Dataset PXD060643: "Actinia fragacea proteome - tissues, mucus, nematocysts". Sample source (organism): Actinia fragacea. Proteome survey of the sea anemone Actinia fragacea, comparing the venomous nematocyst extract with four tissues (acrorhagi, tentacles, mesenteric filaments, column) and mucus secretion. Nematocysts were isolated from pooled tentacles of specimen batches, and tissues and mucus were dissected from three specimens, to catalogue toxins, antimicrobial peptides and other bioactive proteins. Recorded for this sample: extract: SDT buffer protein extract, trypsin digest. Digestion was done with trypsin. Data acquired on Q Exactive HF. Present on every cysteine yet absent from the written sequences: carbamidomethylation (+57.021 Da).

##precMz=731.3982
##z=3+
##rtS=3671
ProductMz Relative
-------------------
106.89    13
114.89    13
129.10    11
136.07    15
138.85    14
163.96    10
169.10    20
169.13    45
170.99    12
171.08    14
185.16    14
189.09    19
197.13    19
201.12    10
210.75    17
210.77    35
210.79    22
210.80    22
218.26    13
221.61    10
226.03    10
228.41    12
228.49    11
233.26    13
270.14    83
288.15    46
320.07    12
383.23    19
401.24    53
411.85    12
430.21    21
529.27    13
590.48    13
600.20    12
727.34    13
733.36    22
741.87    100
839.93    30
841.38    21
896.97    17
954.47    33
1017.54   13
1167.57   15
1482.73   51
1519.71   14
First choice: STVILPVPAFNVINGGSHAGNK (0.90)
Modifications: none; Error: -1.0 ppm; Intensity explained: 66%; Cleavages seen: 9 of 21; Specificity: one end was not made by the enzyme
Fragment ions: 741.87: y_15++, 270.14: b_3-H2O, 401.24: b_4, 1482.73: y_15, 288.15: b_3, 169.13: PV-CO internal, 954.47: y_10, 839.93: y_17++, 733.36: y_15-NH3++, 841.38: y_9, 430.21: PAFN internal, 169.10: PA internal, 197.13: PV internal, 189.09: b_2, 383.23: b_4-H2O, 1167.57: y_12, 171.08: b_2-H2O, 727.34: y_8, 529.27: PAFNV internal, 129.10: y_1-H2O, 201.12: TV internal